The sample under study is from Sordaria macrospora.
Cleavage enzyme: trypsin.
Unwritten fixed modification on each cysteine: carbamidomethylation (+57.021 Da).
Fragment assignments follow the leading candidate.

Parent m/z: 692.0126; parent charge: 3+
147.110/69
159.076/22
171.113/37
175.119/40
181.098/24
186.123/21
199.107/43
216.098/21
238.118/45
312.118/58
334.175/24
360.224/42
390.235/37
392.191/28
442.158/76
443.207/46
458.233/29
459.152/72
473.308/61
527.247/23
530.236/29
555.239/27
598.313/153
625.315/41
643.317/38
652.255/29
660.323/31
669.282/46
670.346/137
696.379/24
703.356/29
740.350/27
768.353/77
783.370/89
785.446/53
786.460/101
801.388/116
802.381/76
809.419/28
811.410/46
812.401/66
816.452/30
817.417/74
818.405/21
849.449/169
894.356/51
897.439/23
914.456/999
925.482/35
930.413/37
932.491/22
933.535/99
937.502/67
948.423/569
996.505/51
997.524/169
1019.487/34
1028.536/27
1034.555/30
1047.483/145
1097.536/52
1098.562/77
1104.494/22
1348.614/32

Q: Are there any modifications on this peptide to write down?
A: Reportable modification: yes; oxidation on M9.

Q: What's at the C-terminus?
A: K, lysine.

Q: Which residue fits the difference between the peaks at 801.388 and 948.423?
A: Gap: 147.035 | Match: methionine (M) with oxidation | Residue mass: 147.035

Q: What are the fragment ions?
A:
360.224: y3+ +NVK
473.308: y4+ +I
703.356: y6+ +DD
914.456: y8+ +PN
443.207: b4+
530.236: b5+ +S
643.317: b6+ +L
801.388: b8+ +TG
948.423: b9+ +M[+15.9949]
1047.483: b10+ +V
897.439: y8-NH3+
625.315: b6-H2O+
783.370: b8-H2O+
392.191: b8-H2O++
930.413: b9-H2O+
159.076: AS internal
442.158: PNDD internal
555.239: PNDDI internal
669.282: PNDDIN internal

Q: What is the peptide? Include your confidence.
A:
1) SFHASLTGM[+15.9949]VLPNDDINVK (99%)